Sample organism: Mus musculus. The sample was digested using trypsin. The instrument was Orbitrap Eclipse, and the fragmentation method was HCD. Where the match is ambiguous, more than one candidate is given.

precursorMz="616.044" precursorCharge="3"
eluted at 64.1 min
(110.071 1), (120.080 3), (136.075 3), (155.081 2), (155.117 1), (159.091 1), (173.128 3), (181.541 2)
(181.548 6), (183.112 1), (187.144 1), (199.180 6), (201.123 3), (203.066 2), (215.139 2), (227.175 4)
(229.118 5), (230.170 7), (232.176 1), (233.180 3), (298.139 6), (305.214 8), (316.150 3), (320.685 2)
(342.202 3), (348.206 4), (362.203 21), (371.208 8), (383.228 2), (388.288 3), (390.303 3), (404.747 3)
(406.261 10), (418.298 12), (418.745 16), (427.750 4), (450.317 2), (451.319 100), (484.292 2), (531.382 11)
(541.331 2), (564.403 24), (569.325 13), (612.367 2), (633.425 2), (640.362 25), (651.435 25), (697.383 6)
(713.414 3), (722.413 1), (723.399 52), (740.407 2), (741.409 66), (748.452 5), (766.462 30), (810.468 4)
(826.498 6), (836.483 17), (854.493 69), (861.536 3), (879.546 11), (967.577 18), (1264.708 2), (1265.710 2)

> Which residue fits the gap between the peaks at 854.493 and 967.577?
A gap of 113.084 fits leucine or isoleucine (L/I), residue mass 113.084.

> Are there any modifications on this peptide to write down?
Yes, list a TMTpro tag on the N-terminus and a TMTpro tag on K11.

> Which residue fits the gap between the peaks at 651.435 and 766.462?
Subtraction gives 115.027, which matches the residue mass of aspartate (D) (115.027).

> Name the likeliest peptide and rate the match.
1. (tmtpro)-TYATLILDSIK(tmtpro) (99%)

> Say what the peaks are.
136.08 immonium Y | 173.13 int. SI-CO | 183.11 int. SI-H2O | 187.14 int. TL-CO | 199.18 int. LI-CO | 201.12 int. SI | 203.07 int. DS | 215.14 int. TL | 227.18 int. LI | 229.12 int. LD | 298.14 int. LDS-H2O | 305.21 cleaved tag | 316.15 int. LDS | 342.20 int. ILD | 406.26 b1 | 451.32 y1 | 541.33 a2 | 564.40 y2 | 569.33 b2 | 612.37 a3 | 633.43 y3-H2O | 640.36 b3 | 651.44 y3 | 713.41 a4 | 723.40 b4-H2O | 741.41 b4 | 748.45 y4-H2O | 766.46 y4 | 826.50 a5 | 836.48 b5-H2O | 854.49 b5 | 861.54 y5-H2O | 879.55 y5 | 967.58 b6 | 1264.71 b9-H2O | 1265.71 b9-H2O isotope